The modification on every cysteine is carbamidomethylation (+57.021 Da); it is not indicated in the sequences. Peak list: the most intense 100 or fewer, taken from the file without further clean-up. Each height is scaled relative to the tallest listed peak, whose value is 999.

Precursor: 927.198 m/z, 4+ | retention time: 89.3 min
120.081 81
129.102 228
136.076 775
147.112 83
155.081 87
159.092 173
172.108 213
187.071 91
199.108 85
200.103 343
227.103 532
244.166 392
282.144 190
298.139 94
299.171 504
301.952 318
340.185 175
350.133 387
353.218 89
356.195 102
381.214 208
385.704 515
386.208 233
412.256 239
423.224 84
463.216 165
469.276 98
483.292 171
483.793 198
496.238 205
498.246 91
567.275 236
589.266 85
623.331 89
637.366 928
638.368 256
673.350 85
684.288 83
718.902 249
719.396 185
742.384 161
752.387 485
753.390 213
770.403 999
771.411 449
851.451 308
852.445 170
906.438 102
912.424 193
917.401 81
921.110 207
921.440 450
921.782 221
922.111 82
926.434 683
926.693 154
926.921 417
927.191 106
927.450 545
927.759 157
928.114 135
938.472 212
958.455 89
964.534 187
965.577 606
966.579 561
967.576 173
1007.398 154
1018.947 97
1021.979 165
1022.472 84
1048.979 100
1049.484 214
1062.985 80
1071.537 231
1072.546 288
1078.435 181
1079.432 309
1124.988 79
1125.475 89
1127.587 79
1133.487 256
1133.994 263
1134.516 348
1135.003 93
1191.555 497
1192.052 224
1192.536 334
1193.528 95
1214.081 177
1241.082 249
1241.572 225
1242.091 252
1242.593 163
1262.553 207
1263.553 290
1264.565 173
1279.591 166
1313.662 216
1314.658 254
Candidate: VAHTYGLSETYGPSTVCAWKPEWDSLPPETQAK
Chance of being right: 90%
Modified residues: only the fixed ones | Molecular formula: C167H245N41O53S | Matched intensity: 23% | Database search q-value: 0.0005 | Observed mass: 3704.763 Da | Stretches of unproven order: V1-L7, S8-E9, T10-G12, P13-V16, W19-L26, P28-A32
Ion assignments: y7 (770.403), immonium Y (136.076), y7++ (385.704), y7-H2O (752.387), y7 isotope (771.411), y7++ isotope (386.208), y1-H2O (129.102), y7-H2O isotope (753.390), b17++ (912.424), y21++ (1214.081), immonium W (159.092), b12 (1279.591), y17++ (1021.979), b7 (742.384), p++++ (927.191), y15++ (906.438), b9 (958.455), y6 (673.350), y17++ isotope (1022.472), y1 (147.112)
Further peaks fit a co-eluting peptide: QAVVDAVESGHIGGYSGDVWDPQPAPK [z=3] - b2 (200.103), y2 (244.166), b3 (299.171), y4 (412.256), y6 (637.366), y8 (938.472)

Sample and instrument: Sample source (organism): Arabidopsis thaliana. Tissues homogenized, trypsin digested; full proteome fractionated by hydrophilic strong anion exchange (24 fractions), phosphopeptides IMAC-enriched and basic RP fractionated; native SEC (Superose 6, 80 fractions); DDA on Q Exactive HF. Recorded for this sample: strain: Columbia-0; genotype: wild type. Peptides were produced with trypsin as the protease. Instrument and fragmentation method: Q Exactive HF, HCD.